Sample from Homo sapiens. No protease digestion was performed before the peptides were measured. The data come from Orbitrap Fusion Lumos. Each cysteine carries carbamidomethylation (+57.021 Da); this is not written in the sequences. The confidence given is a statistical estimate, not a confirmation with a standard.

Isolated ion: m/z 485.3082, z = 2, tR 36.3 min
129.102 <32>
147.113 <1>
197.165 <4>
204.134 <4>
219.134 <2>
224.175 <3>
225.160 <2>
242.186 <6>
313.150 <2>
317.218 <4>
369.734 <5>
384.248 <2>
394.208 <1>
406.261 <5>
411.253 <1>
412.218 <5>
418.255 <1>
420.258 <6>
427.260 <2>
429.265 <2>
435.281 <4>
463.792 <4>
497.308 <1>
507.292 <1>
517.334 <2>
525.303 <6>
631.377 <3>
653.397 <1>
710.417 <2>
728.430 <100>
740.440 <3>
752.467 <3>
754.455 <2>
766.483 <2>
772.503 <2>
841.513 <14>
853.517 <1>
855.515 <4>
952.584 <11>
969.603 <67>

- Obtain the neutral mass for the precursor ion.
  Neutral mass = 2 × (m/z − 1.00728) = 968.602 Da.

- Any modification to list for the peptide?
  None.

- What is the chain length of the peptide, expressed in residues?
  9 residues in total.

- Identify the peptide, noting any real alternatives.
  #1 KLPNTVLGK (99%)

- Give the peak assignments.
  129.102 = y1-H2O; 147.113 = y1; 204.134 = y2; 224.175 = b2-H2O; 225.160 = b2-NH3; 242.186 = b2; 313.150 = internal PNT; 317.218 = y3; 412.218 = internal PNTV; 517.334 = y5; 525.303 = internal PNTVL; 631.377 = y6; 653.397 = b6; 710.417 = y7-H2O; 728.430 = y7; 766.483 = b7; 841.513 = y8; 969.603 = prec

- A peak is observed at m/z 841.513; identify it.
  m/z 841.513 is identified as y8, representing the last 8 residues (LPNTVLGK), charge 1+.

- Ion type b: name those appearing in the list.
  b2, b6 and b7.